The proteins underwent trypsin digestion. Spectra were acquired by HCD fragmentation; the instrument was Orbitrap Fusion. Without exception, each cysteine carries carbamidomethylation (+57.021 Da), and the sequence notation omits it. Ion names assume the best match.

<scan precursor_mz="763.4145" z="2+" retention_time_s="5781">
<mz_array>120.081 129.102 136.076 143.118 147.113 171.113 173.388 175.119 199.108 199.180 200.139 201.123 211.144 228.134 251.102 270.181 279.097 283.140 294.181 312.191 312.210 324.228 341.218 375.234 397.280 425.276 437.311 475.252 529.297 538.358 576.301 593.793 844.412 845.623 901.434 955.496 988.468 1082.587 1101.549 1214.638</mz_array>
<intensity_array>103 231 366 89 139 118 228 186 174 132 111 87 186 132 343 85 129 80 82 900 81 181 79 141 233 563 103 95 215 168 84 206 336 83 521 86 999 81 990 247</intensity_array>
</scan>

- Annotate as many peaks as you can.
  175.12 → y1 +R
375.23 → y3 +VT
844.41 → y8
901.43 → y9 +G
988.47 → y10 +S
1101.55 → y11 +I
1214.64 → y12 +I
199.11 → b2 +TP
312.19 → b3 +L
425.28 → b4 +I
538.36 → b5 +I
294.18 → b3-H2O
171.11 → a2
397.28 → a4
201.12 → internal IS
211.14 → internal PL
324.23 → internal PLI
437.31 → internal PLII

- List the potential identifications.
  TPLIISGPAEGDVTR
Confidence: 99%

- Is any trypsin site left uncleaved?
  It has none.

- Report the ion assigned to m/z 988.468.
  m/z 988.468 is y10: the last 10 residues (SGPAEGDVTR), charge 1+.

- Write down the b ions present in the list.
  b2, b3, b4 and b5.